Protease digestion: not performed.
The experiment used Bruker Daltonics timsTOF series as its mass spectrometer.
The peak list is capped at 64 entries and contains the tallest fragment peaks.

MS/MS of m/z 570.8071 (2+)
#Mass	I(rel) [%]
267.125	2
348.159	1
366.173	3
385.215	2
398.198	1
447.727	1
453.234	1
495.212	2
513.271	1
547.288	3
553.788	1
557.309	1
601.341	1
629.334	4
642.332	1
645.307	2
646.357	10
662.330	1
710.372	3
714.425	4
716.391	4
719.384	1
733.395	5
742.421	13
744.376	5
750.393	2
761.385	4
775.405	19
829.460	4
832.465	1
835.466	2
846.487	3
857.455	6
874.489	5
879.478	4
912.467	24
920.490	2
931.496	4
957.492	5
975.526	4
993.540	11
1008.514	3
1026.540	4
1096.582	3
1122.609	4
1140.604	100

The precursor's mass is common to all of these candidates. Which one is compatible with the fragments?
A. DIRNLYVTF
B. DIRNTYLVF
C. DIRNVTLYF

The answer is DIRNLYVTF, option A.

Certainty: 0.98
Assigned peaks:
y2 267.13
y5 642.33
y7 912.47
y8(2+) 513.27
b3 385.22
b6 775.41
b7 874.49
b8 975.53
y7-H2O(2+) 447.73
y8-NH3 1008.51
b7-NH3 857.46
b8-H2O 957.49
parent 1140.60
internal RNLY 547.29